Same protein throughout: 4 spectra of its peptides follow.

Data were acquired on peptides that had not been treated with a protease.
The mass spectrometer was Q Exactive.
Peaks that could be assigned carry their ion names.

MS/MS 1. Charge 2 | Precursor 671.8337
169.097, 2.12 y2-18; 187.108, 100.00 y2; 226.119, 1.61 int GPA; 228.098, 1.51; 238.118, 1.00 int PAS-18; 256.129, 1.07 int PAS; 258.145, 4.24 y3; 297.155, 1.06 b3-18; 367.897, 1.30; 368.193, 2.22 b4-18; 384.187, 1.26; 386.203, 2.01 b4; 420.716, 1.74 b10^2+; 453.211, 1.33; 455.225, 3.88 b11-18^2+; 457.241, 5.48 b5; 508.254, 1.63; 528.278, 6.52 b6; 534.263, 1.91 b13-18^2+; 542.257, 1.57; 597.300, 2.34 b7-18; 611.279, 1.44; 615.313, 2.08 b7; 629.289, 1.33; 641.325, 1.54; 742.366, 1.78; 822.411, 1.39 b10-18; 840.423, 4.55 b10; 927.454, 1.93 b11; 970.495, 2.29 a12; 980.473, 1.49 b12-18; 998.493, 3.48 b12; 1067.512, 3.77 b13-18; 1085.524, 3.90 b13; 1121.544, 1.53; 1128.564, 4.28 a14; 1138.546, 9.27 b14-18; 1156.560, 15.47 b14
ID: ADKAAASGPASASAPA
Estimated confidence: almost certain
Also possible: n/a

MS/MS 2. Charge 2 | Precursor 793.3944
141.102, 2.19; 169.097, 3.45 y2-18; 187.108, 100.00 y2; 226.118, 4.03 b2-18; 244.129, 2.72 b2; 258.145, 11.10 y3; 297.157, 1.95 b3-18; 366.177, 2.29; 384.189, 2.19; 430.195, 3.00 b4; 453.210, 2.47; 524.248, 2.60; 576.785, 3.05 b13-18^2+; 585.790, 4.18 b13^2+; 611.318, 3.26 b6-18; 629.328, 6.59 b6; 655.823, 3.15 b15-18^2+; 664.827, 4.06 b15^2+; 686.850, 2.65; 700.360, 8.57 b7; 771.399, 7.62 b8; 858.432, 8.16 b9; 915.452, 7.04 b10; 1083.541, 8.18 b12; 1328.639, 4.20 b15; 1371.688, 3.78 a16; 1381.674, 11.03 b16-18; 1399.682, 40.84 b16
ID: DKADKAAASGPASASAPA
Estimated confidence: almost certain
Also possible: n/a

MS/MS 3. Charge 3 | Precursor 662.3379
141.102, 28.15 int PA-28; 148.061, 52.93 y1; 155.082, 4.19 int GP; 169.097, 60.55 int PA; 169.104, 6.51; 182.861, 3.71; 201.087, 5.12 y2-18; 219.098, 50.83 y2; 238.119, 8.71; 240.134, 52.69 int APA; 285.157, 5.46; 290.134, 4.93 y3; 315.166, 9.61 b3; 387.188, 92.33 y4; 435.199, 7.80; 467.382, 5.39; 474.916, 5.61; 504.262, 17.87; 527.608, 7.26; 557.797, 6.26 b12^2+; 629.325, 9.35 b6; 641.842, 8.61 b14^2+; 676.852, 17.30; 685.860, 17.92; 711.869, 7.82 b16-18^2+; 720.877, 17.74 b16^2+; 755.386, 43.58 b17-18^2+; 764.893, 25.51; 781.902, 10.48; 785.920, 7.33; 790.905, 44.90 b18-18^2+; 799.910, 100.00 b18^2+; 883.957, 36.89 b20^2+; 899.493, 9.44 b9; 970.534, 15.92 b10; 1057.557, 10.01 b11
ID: KADKADKAAASGPASASAPAAE
Estimated confidence: almost certain
Also possible: n/a

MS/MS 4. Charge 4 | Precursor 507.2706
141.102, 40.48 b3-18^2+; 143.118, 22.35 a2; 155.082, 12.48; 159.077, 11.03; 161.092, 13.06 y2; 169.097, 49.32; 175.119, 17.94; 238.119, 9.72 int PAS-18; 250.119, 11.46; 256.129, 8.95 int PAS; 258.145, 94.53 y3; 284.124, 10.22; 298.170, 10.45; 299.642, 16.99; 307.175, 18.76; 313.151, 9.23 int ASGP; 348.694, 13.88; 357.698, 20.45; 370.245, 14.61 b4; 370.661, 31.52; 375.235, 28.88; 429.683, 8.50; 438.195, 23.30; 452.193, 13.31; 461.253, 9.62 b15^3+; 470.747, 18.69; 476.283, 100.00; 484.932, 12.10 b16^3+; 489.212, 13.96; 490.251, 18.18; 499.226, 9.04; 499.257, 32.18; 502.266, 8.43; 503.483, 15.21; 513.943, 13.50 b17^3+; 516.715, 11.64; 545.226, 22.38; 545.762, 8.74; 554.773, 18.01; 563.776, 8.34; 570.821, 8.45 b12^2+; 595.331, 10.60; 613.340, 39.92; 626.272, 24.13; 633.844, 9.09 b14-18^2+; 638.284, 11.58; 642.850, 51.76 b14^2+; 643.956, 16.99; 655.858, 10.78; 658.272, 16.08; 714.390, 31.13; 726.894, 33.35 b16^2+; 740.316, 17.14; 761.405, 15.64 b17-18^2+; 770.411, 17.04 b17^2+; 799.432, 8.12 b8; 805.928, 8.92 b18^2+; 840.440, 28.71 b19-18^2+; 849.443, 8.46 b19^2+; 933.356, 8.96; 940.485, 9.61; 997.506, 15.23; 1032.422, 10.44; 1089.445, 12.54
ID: GIKADKADKAAASGPASASAPAA
Estimated confidence: almost certain
Also possible: n/a

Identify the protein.
Integral membrane protein 2C (Itm2c, Q91VK4, Mus musculus).

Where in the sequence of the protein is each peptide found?
GIKADKADKAAASGPASASAPAA (12-34), KADKADKAAASGPASASAPAAE (14-35), DKADKAAASGPASASAPA (16-33), ADKAAASGPASASAPA (18-33).

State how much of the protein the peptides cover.
Of 269 residues, they cover 24 (9%).